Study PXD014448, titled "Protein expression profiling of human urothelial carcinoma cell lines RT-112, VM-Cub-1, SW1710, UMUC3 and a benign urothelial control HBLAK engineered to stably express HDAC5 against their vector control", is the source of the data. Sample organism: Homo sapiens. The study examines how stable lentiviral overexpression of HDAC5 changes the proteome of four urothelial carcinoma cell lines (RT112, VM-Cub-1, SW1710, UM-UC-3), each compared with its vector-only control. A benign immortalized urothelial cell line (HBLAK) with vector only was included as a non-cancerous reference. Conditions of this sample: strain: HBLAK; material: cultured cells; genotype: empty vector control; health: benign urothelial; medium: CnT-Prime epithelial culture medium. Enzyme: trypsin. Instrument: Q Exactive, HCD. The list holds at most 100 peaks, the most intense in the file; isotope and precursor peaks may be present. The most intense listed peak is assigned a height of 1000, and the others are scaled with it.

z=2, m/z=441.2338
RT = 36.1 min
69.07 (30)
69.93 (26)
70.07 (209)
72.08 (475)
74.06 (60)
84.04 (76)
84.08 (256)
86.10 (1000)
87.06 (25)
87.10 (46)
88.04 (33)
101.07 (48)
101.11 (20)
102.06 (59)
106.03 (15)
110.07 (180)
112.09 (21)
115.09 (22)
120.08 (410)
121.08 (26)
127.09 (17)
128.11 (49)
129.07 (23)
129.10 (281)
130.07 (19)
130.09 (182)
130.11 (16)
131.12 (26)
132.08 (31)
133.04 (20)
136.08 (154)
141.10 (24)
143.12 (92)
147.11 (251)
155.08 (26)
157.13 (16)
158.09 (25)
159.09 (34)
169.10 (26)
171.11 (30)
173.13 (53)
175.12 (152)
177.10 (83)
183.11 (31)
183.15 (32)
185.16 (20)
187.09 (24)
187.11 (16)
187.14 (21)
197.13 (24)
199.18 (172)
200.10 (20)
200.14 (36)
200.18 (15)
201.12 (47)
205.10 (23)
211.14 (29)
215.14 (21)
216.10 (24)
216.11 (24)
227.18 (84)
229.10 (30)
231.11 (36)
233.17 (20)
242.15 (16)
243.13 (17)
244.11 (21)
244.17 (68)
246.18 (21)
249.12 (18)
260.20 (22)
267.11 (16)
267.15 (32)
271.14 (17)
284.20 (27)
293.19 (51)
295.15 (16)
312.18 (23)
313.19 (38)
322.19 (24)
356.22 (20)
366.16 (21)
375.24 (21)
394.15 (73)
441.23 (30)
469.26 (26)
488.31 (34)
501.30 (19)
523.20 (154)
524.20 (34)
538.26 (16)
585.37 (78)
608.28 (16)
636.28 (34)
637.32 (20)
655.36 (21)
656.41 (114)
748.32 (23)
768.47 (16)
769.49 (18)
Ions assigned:
72.08 → immonium V
84.04 → immonium E-H2O
84.08 → immonium K-NH3
86.10 → immonium L/I
87.10 → immonium L/I M+1
101.11 → immonium K
102.06 → immonium E
110.07 → immonium H
129.10 → y1-H2O
130.09 → y1-NH3
130.11 → y1-H2O M+1
147.11 → y1
229.10 → a2
246.18 → y2
313.19 → y5²⁺
366.16 → a3
394.15 → b3
488.31 → y4
523.20 → b4
524.20 → b4 M+1
608.28 → a5
636.28 → b5
Rank 1: C[Pyro-carbamidomethyl]LHELVK - 35%; or something unlisted - 65%
Observed mass: 880.453 Da